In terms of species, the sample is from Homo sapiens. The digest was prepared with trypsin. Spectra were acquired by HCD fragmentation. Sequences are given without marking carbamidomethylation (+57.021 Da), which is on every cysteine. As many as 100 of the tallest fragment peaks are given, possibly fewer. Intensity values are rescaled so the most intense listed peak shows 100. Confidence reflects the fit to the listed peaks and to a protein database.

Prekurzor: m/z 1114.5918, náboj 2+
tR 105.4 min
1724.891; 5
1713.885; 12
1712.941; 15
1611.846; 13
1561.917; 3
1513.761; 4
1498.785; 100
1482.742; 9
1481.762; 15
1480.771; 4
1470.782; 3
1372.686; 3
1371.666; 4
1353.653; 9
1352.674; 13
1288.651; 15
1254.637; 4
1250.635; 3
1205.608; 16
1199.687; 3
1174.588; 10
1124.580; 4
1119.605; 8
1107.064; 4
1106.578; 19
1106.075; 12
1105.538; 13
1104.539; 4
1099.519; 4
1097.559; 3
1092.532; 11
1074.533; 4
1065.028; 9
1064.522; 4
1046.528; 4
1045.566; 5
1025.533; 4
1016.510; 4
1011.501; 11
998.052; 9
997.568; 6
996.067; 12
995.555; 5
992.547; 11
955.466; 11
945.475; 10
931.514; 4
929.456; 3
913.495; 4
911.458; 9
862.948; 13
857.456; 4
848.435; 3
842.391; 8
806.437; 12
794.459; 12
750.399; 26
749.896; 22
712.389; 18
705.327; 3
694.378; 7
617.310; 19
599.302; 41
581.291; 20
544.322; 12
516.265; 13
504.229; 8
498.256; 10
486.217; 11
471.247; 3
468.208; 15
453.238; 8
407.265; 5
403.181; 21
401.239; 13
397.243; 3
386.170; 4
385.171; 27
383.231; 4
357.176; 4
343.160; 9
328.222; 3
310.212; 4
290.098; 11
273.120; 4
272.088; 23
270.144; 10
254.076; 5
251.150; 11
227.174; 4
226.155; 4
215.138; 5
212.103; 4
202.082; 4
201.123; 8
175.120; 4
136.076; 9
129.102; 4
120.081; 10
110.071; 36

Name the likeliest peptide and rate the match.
{"DSSLLTLPNIENHHLHLFK": "very strong"}

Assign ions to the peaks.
[(1498.785, "y12"), (599.302, "b6-H2O"), (110.071, "H immonium"), (385.171, "b4-H2O"), (750.399, "y12++ isotope"), (272.088, "b3-H2O"), (749.896, "y12++"), (403.181, "b4"), (617.310, "b6"), (1106.578, "prec-NH3++ isotope"), (712.389, "b7-H2O"), (1712.941, "y14"), (1481.762, "y12-NH3"), (516.265, "b5"), (1611.846, "y13"), (401.239, "int(SSLL)"), (1106.075, "prec-NH3++"), (794.459, "y6"), (806.437, "y13++"), (544.322, "y4"), (251.150, "int(HL)"), (290.098, "b3"), (120.081, "F immonium"), (498.256, "b5-H2O"), (911.458, "b16++"), (201.123, "int(SL)"), (407.265, "y3"), (215.138, "int(LT)"), (1045.566, "y8"), (357.176, "int(NIE)"), (129.102, "y1-H2O"), (1480.771, "y12-H2O"), (913.495, "y15++"), (931.514, "y7"), (212.103, "int(PN)"), (310.212, "int(LLT-H2O)"), (227.174, "int(LL)"), (328.222, "int(LLT)"), (705.327, "int(PNIENH)")]

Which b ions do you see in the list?
b3, b4, b5, b6 and b16.

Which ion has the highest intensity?
Ion: y12. m/z: 1498.785. Corresponds to the last 12 residues (PNIENHHLHLFK), charge 1+.